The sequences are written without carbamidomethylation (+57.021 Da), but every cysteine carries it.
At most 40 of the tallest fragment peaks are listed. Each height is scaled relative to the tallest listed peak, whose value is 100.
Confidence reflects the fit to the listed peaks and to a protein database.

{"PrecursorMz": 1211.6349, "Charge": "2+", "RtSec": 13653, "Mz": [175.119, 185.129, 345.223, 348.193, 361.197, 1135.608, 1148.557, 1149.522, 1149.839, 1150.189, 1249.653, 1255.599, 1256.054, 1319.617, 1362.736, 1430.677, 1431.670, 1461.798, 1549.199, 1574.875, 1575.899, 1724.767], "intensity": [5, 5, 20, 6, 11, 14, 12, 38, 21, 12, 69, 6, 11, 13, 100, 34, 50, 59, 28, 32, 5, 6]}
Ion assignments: 175.119: y1; 185.129: b2; 345.223: y3; 1135.608: y10; 1249.653: y11; 1362.736: y12; 1461.798: y13; 1574.875: y14
Putative peptide: LASFENGELVINTEYANVIGLR, good
Elemental formula: C108H172N28O35
Precursor error: +0.5 ppm
Intensity explained: 55%
Cleavages seen: 8 of 21
Organism: Pseudomonas putida
Precursor neutral mass: 2421.255 Da

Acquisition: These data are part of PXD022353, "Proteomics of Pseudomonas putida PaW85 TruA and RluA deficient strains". The sample derives from Pseudomonas putida KT2440. The sample: strain: PaW85 (KT2440 isogenic); material: whole cells; genotype: truA deletion; medium: M9 glucose + casamino acids; time: mid-log phase. Cleavage enzyme: trypsin. Measured on LTQ Orbitrap XL.